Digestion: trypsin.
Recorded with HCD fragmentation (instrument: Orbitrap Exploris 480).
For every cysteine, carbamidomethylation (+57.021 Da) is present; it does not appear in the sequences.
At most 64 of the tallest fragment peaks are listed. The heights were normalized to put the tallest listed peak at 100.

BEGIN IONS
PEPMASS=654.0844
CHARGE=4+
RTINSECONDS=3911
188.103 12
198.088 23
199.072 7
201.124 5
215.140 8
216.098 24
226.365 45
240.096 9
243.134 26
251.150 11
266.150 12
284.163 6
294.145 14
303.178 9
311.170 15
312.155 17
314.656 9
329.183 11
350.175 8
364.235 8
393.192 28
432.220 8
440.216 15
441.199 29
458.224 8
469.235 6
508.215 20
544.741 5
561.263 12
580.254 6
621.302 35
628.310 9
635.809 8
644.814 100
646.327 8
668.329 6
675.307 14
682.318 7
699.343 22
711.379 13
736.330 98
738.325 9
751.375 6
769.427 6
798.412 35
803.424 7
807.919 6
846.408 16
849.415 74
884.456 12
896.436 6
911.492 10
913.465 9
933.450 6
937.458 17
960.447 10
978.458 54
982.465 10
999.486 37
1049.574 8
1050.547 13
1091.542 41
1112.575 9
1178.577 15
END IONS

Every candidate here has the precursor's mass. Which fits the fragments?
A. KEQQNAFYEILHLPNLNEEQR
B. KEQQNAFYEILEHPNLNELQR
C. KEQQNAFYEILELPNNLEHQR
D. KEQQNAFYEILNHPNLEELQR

A.

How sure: almost certain, 99%
Peak assignments:
  303.178 y2
  314.656 b5(2+)
  350.175 b6(2+)
  364.235 int. ILH
  432.220 y3
  561.263 y4
  628.310 b5
  675.307 y5
  682.318 b6-17
  699.343 b6
  751.375 b12(2+)
  807.919 b13(2+)
  846.408 b7
  884.456 y14(2+)
  913.465 b15(2+)
  982.465 y8-17
  999.486 y8
  1091.542 b18(2+)
  1112.575 y9